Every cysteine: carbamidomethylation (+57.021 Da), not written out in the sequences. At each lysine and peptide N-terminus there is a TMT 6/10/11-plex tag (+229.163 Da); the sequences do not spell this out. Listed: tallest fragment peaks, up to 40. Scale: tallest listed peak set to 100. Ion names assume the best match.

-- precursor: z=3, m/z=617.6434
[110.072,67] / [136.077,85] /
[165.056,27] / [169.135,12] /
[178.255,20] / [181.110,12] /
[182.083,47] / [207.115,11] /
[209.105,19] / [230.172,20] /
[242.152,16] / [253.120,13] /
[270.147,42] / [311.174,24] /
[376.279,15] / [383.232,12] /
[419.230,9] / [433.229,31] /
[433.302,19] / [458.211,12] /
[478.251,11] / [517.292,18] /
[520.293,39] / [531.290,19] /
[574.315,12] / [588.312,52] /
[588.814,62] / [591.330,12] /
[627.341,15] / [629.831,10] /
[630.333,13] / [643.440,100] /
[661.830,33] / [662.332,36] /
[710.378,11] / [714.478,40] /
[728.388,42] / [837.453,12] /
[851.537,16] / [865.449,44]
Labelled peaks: y1 +Y (182.083); y2 +A (253.120); b3 +YYA (627.341); b4 +T (728.388); b5 +H (865.449); b5^2 (433.229); b7^2 +PV (531.290); b8^2 +N (588.312); b9^2 +M[Oxidation] (661.830); b4-H2O (710.378); a5 (837.453); PVN internal (311.174); PVNM[Oxidation] internal (458.211); immonium H (110.072); immonium Y (136.077); intact tag (230.172); b8^2 iso1 (588.814); b9^2 iso1 (662.332)
Assignment: YYATHPVNM[Oxidation]IYAY
Probability correct: 99%
Also possible: none close
Modifications: oxidation on M9
Calculated mass: 1849.8912 Da
Error: +9.3 ppm
Matched intensity: 56%
Bonds covered: 8 of 12
Species: Desulfitobacterium hafniense
Termini: one end was not made by the enzyme

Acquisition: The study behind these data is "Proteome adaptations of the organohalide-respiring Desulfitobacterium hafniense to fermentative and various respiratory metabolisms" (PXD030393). The sample comes from Desulfitobacterium hafniense DCB-2. Conditions of this sample: strain: DCB-2; material: cells; extract: OFF-Gel peptide fraction; fraction: 09. For digestion, trypsin was used. Instrument and fragmentation method: Orbitrap Fusion Lumos, HCD.